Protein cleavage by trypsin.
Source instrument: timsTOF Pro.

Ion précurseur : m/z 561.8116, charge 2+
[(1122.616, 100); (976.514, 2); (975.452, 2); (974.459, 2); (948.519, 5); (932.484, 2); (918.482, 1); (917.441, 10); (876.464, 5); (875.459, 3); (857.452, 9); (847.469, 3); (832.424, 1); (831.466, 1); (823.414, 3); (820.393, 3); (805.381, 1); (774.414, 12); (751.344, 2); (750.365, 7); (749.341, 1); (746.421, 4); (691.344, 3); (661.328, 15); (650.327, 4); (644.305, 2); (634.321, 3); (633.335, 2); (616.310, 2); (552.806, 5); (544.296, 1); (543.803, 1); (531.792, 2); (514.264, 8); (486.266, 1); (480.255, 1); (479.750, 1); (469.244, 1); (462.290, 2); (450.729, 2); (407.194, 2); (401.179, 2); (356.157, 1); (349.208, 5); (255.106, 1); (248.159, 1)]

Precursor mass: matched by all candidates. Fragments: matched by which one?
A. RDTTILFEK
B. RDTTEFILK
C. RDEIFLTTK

It's C: RDEIFLTTK.

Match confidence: firm, 99%
Assignments: y2 248.159, b2-NH3 255.106, y3 349.208, b3 401.179, y4 462.290, b8-H2O++ 479.750, b8-NH3++ 480.255, a4 486.266, b4 514.264, prec-H2O++ 552.806, a5 633.335, b5-NH3 644.305, b5 661.328, a6 746.421, b6 774.414, a7 847.469, b7-H2O 857.452, b7 875.459, y8-H2O 948.519, b8 976.514, prec 1122.616